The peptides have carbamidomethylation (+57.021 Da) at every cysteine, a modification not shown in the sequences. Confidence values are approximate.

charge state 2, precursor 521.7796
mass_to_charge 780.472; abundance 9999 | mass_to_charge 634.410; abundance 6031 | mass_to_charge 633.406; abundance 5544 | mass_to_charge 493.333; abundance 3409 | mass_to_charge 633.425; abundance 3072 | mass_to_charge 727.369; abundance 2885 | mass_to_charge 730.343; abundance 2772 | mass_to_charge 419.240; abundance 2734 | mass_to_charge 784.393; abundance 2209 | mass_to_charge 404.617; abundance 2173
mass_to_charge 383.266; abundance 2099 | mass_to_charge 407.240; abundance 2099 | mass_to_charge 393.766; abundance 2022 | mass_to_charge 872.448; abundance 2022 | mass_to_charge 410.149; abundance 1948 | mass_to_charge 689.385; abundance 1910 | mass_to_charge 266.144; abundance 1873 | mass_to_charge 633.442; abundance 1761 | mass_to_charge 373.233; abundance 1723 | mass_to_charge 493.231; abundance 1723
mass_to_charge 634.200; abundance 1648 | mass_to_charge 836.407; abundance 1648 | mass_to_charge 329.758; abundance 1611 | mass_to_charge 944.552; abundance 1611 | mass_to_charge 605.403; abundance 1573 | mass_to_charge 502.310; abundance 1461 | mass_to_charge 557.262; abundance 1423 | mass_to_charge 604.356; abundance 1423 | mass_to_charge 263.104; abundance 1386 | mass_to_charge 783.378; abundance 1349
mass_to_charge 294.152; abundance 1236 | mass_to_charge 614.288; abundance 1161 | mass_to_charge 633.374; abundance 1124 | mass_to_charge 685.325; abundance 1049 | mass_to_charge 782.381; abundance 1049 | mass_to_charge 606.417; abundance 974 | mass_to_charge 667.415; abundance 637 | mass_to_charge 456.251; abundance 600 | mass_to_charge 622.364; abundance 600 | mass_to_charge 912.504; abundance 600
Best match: HGVLLIFDE
Assignment confidence: high, 95%
Mods: none | Chemical formula: C49H75N11O14 | Calculated mass: 1041.5495 Da | Mass error: -4.6 ppm | Intensity explained: 29% | Cleavages seen: 4 of 8 | Source protein: Adenosylmethionine-8-amino-7-oxononanoate aminotransferase (bioA, A0A0H3C742) | Protein positions: 233-241 | Order not shown by the fragments: H1-V3, D8-E9
Peak annotations: b3 (294.152) | int(GVLL) (383.266) | b4 (407.240) | y3 (410.149) | b5-H2O (502.310) | b6 (633.406) | b7 (780.472)

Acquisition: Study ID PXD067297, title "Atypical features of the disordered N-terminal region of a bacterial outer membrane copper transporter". Source organism: Caulobacter vibrioides NA1000. The sample: strain: NA1000; medium: PYE. The protease used was trypsin. These spectra were measured on timsTOF Pro.